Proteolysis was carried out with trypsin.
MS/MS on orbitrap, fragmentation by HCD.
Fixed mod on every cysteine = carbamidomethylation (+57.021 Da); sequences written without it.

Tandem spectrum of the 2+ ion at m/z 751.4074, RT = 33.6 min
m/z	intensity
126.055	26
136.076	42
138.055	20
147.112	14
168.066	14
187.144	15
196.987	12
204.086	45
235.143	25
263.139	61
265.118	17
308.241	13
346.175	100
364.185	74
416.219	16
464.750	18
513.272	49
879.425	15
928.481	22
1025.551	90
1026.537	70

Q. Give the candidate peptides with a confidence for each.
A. VYTIPPPKEQMAK, very high

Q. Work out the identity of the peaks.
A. 147.112 [y(1)] | 416.219 [y(7)++] | 928.481 [y(8)] | 464.750 [y(8)++] | 513.272 [y(9)++] | 263.139 [b(2)] | 364.185 [b(3)] | 1025.551 [b(9)] | 346.175 [b(3)-H2O] | 235.143 [a(2)] | 265.118 [internal YT] | 136.076 [Imm-Y]

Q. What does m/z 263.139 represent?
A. Ion: b(2). m/z: 263.139. Corresponds to the first 2 residues (VY), charge 1+.

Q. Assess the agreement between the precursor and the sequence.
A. The theoretical value, m/z 751.4078, yields a relative error of -0.5 ppm.

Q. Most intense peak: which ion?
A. m/z 346.175, ion b(3)-H2O, the first 3 residues (VYT), charge 1+ after loss of water.